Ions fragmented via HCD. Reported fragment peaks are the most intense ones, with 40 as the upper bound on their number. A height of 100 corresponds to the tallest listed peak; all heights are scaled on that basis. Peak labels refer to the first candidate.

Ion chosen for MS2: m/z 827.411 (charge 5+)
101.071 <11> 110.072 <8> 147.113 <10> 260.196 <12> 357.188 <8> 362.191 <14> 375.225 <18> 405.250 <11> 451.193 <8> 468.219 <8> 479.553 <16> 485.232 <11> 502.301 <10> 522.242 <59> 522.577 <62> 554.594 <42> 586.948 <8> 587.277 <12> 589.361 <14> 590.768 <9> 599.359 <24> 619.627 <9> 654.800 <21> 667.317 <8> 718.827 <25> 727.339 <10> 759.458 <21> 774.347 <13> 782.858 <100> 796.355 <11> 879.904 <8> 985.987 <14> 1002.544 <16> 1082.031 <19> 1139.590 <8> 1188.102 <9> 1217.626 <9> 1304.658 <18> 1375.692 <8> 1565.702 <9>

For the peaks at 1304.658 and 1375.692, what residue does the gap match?
The step is 71.034; alanine (A) has residue mass 71.037 and matches it.

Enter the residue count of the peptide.
It has 37 residues.

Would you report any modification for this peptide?
None.

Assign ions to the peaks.
147.113: y1 +K
260.196: y2 +L
375.225: y3 +D
589.361: y5 +TI
759.458: y7 +GL
1002.544: y9 +NE
1217.626: y11 +SQ
1304.658: y12 +S
1375.692: y13 +A
985.987: y19 2+
1139.590: y22 2+ +PPI
1188.102: y23 2+ +P
522.242: b4
796.355: b6 +HH
590.768: b9 2+ +QQQ
654.800: b10 2+ +Q
718.827: b11 2+ +Q
479.553: b11 3+
782.858: b12 2+ +Q
554.594: b13 3+ +P
879.904: b14 2+ +P
586.948: b14 3+
1082.031: b18 2+
774.347: b12-NH3 2+
405.250: int PPPI
468.219: int PANGQ
502.301: int PPPPI
101.071: Imm-Q
110.072: Imm-H
587.277: b14 3+ M+1

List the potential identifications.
{"HQQQHHQQQQQQPPPPPIPANGQQASSQNEGLTIDLK": "near certain"}